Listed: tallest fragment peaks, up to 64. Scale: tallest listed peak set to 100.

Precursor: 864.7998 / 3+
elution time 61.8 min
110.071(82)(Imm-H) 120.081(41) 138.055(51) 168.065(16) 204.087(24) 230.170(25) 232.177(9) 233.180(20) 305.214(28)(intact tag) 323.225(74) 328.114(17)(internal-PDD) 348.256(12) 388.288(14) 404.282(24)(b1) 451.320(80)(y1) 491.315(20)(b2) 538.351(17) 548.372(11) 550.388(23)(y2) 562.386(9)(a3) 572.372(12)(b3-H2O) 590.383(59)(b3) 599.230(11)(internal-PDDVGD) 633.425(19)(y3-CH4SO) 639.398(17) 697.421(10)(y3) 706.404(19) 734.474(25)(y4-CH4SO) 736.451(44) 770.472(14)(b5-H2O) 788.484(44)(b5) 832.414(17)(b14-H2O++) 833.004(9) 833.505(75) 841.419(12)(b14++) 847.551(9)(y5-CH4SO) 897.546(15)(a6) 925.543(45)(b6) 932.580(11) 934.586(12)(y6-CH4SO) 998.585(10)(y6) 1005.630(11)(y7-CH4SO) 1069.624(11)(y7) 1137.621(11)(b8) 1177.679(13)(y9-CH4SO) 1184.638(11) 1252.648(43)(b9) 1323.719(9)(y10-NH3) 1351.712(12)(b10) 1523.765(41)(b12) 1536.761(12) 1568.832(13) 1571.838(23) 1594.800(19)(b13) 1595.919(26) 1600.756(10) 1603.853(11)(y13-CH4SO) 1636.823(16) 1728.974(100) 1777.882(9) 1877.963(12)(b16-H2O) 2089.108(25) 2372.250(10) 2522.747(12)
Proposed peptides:
1. [TMTpro]-VSVPTHPDDVGDASLTM[Oxidation]VK[TMTpro] 0.99
Modifications: a TMTpro tag on the N-terminus, oxidation on M17 and a TMTpro tag on K19; Molecular formula: C100[13C]14H188N24[15N]4O37S; Calculated monoisotopic mass: 2591.3762 Da; Mass error: +0.5 ppm; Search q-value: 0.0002; Residues whose order the peaks leave open: P4-T5, P7-D8, G11-D12, L15-T16

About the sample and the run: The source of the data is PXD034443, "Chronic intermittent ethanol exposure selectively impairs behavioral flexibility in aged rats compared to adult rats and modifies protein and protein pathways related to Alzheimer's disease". Sample organism: Rattus norvegicus. The sample: material: hippocampus; time: aged (70 weeks old at start); tmt mix: ethanol gavage and water gavage rats; fraction: 24. The digesting enzyme was trypsin. The mass spectrometer used for acquisition was Q Exactive HF.